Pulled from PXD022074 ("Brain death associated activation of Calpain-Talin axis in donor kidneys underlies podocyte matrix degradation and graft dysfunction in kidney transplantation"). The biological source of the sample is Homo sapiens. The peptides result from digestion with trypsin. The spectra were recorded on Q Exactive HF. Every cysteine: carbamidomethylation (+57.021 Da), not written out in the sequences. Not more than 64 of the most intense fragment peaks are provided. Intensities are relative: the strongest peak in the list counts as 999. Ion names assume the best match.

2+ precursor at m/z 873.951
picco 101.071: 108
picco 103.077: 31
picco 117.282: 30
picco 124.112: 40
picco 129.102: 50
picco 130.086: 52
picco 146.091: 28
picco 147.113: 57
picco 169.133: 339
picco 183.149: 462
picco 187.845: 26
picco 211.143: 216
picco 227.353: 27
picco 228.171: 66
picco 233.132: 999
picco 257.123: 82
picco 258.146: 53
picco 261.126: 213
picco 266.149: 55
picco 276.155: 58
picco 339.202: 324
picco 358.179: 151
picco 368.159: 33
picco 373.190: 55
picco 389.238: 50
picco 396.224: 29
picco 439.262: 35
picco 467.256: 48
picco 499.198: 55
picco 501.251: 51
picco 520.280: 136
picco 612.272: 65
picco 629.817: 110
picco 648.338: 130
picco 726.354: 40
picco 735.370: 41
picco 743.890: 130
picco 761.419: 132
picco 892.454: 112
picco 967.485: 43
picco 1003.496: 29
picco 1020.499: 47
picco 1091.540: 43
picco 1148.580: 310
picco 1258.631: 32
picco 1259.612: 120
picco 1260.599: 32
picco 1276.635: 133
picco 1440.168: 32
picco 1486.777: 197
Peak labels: 147.11 y1, 276.16 y2, 389.24 y3, 520.28 y4, 648.34 y5, 761.42 y6, 892.45 y7, 1148.58 y10, 1276.64 y11, 1486.78 y13, 743.89 y13++, 261.13 b2, 358.18 b3, 129.10 y1-H2O, 130.09 y1-NH3, 258.15 y2-H2O, 1003.50 y8-NH3, 1258.63 y11-H2O, 1259.61 y11-NH3, 629.82 y11-H2O++, 735.37 y13-NH3++, 233.13 a2, 183.15 internal LP-CO, 211.14 internal LP, 257.12 internal QGA, 339.20 internal PLQ, 373.19 internal QML, 396.22 internal PLQG, 501.25 internal QMLQ, 101.07 imm Q
Top hit: M[+15.9949]LPLQGAQMLQMLEK (99%)
Monoisotopic mass: 1745.8878 Da | Share of listed intensity explained: 81% | Bonds covered: 11 of 14 | Protein: Glycine N-acyltransferase (GLYAT, Q6IB77) | Protein positions: 2-16 | Organism: Homo sapiens | Order not fixed by the main ion series: M1-L2, G6-Q8